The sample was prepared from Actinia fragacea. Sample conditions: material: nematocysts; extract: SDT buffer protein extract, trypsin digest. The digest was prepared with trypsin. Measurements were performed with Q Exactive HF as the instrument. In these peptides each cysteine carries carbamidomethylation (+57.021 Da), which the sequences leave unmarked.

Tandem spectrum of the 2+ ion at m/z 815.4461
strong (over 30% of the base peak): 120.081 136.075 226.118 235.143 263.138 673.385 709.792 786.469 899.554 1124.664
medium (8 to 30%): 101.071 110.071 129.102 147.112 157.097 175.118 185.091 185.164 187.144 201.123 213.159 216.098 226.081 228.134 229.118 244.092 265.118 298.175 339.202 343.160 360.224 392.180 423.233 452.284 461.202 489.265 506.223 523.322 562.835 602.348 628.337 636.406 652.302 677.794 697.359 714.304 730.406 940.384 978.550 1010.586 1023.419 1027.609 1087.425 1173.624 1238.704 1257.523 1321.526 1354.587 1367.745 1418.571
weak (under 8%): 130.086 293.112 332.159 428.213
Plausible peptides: {"YVENPQLLAIENVK": "99%"}
Calculated mass: 1628.8774 Da
Precursor mass error: +0.2 ppm
Share of listed intensity explained: 66%
Bond coverage: 11 of 13
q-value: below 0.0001
Source protein: DnaJ homolog subfamily C member 13-like (LOC116306212, A0A6P8IY77)
Residues: 287-300
Precursor neutral mass: 1628.878 Da
Labelled peaks:
- immonium Q, 101.07
- y1-H2O, 129.10
- y1-NH3, 130.09
- immonium Y, 136.08
- y1, 147.11
- internal VE-CO, 201.12
- internal EN-CO, 216.10
- internal EN-H2O, 226.08
- internal PQ, 226.12
- internal VE, 229.12
- a2, 235.14
- internal EN, 244.09
- b2, 263.14
- internal PQL, 339.20
- internal VEN, 343.16
- y3, 360.22
- b3, 392.18
- internal AIEN, 428.21
- internal PQLL, 452.28
- y4, 489.27
- b4, 506.22
- internal PQLLA, 523.32
- y10++, 562.84
- y5, 602.35
- internal PQLLAI, 636.41
- y6, 673.39
- b6-NH3, 714.30
- y7, 786.47
- y8, 899.55
- y9-NH3, 1010.59
- y9, 1027.61
- y10, 1124.66
- y11, 1238.70
- y12, 1367.75